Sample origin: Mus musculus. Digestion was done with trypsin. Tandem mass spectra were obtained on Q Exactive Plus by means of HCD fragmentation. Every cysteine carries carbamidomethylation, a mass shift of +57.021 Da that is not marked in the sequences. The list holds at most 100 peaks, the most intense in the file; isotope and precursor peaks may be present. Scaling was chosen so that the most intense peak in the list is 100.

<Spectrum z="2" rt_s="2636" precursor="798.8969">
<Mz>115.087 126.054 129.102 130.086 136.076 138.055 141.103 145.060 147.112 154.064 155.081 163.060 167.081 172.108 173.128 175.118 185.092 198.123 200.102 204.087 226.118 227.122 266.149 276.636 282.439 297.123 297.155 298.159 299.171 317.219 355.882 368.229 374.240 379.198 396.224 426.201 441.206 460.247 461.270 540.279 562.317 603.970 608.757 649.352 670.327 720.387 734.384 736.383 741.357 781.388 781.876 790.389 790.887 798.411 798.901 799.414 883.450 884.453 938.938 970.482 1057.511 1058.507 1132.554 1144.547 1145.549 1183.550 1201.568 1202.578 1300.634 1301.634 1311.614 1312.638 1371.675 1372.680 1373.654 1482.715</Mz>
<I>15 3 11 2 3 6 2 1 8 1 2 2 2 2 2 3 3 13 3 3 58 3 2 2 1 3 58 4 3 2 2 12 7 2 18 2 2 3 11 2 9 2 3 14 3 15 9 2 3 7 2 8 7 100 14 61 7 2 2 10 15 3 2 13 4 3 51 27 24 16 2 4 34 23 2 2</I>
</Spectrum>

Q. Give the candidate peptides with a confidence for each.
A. PQAVGSSSYASTSGGLK - 99%

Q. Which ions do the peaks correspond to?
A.
- y1-H2O, 129.102
- y1-NH3, 130.086
- immonium Y, 136.076
- int GS, 145.060
- y1, 147.112
- int QA-CO, 172.108
- a2, 198.123
- int QA, 200.102
- b2, 226.118
- b2 isotope, 227.122
- b3, 297.155
- b3 isotope, 298.159
- int QAV, 299.171
- y3, 317.219
- a4, 368.229
- y4, 374.240
- b4-NH3, 379.198
- b4, 396.224
- y5, 461.270
- b6, 540.279
- y6, 562.317
- y7, 649.352
- y8, 720.387
- y16-H2O 2+, 741.357
- precursor-NH3 2+, 790.389
- precursor-NH3 2+ isotope, 790.887
- precursor 2+, 798.901
- y9, 883.450
- y9 isotope, 884.453
- y10, 970.482
- y11, 1057.511
- y11 isotope, 1058.507
- y12, 1144.547
- y12 isotope, 1145.549
- y13-H2O, 1183.550
- y13, 1201.568
- y13 isotope, 1202.578
- y14, 1300.634
- y14 isotope, 1301.634
- y15, 1371.675
- y15 isotope, 1372.680
- y16-NH3, 1482.715

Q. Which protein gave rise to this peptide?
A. BRISC complex subunit Abraxas 2 (Abraxas2, Q3TCJ1), residues 334 to 350.

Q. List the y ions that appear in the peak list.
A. y1, y3, y4, y5, y6, y7, y8, y9, y10, y11, y12, y13, y14 and y15.

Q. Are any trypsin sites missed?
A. It has none.